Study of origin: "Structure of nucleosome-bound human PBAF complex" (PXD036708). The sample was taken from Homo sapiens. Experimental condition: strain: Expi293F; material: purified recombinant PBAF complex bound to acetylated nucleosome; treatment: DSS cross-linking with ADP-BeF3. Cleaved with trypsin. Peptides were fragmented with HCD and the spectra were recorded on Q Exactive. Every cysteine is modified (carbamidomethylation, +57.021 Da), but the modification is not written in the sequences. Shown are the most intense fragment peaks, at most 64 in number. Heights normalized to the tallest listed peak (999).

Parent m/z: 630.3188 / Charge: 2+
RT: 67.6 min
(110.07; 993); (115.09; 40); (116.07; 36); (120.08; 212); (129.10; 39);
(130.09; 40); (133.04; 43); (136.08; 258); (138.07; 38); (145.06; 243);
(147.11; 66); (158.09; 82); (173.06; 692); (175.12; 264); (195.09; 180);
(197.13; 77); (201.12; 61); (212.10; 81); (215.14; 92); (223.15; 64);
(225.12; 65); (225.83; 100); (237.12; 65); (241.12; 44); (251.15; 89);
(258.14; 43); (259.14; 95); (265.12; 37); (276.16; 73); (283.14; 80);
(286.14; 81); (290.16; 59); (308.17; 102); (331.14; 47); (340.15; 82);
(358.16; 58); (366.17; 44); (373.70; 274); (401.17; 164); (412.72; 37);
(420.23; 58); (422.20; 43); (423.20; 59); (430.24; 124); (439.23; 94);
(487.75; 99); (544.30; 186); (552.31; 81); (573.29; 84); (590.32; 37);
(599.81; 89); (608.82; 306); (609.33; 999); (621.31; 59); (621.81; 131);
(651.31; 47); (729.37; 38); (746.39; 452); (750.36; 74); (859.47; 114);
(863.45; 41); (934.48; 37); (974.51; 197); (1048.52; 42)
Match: [Carbamyl]-ELDLHGLYTR
Conf.: 90%
Not ruled out: none found
Modified residues: carbamylation on the N-terminus; Calculated mass: 1258.6306 Da; Precursor error: -6.0 ppm; Bond coverage: 9 of 9; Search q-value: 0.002; Organism: Homo sapiens; Stretches of unproven order: none
Explained peaks: y1 at 175.12, y2 at 276.16, y3 at 439.23, y4 at 552.31, y5 at 609.33, y6 at 746.39, y6(2+) at 373.70, y7 at 859.47, y7(2+) at 430.24, y8 at 974.51, y8(2+) at 487.75, y9(2+) at 544.30, b1 at 173.06, b2 at 286.14, b3 at 401.17, b5 at 651.31, y1-NH3 at 158.09, y2-NH3 at 259.14, y3-NH3 at 422.20, y6-NH3 at 729.37, a1 at 145.06, a2 at 258.14, parent-H2O(2+) at 621.31, parent-NH3(2+) at 621.81, int(HG) at 195.09, int(LH-CO) at 223.15, int(YT-CO) at 237.12, int(LH) at 251.15, int(YT) at 265.12, int(LHG) at 308.17, int(DLH) at 366.17, int(DLHG) at 423.20, immonium H at 110.07, immonium Y at 136.08